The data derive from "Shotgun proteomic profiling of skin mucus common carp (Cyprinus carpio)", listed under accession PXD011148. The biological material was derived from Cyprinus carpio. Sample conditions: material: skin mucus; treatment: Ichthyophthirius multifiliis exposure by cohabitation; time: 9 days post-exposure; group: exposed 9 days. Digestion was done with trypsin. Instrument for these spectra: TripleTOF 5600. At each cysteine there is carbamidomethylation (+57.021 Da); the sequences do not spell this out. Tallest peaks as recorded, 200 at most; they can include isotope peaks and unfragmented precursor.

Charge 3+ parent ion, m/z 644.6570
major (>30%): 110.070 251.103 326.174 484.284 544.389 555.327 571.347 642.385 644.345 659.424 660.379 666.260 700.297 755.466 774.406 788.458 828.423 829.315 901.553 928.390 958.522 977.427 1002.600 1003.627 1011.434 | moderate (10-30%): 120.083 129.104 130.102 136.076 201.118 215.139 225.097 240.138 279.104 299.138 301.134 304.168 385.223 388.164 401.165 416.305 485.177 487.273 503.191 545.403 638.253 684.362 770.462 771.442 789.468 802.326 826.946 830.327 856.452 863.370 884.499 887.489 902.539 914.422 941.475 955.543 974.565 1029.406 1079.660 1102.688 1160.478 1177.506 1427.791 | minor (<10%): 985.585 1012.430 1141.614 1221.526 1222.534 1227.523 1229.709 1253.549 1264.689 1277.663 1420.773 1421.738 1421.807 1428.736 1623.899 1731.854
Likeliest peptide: AAHEAGYYNAEIAPIDVK
Probability: 0.90
Calculated monoisotopic mass: 1930.9425 Da
Mass error: +3.5 ppm
Matched intensity: 17%
Backbone bonds with an ion: 7 of 17
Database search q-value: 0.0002
Precursor neutral mass: 1930.949 Da
Fragment assignments:
| m/z | ion |
|---|---|
| 110.070 | imm(H) |
| 136.076 | imm(Y) |
| 571.347 | y(5) |
| 642.385 | y(6) |
| 700.297 | b(7) |
| 755.466 | y(7) |
| 863.370 | b(8) |
| 884.499 | y(8) |
| 955.543 | y(9) |
| 977.427 | b(9) |
| 1160.478 | b(11)-NH3 |
| 1177.506 | b(11) |